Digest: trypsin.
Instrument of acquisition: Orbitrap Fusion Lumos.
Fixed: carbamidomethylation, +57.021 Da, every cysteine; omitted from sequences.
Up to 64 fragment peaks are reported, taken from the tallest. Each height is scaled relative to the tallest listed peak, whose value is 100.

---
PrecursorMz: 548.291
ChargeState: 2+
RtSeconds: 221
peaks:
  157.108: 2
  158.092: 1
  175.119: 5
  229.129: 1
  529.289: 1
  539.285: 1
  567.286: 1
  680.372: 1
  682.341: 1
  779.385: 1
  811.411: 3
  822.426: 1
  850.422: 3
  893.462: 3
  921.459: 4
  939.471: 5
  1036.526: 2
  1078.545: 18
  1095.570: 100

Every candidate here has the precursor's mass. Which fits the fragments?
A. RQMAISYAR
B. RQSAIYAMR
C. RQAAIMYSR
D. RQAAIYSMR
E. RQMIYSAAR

Answer: E
Count the b and y ions that match: 6 for A, 4 for B, 4 for C, 4 for D and 9 for E.

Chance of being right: 0.99
Fragment ions:
* 157.108 = y1-H2O
* 158.092 = y1-NH3
* 175.119 = y1
* 229.129 = y2-NH3
* 529.289 = b4
* 539.285 = precursor-H2O++
* 567.286 = y5
* 680.372 = y6
* 779.385 = b6
* 811.411 = y7
* 822.426 = a7
* 850.422 = b7
* 893.462 = a8
* 921.459 = b8
* 939.471 = y8
* 1095.570 = precursor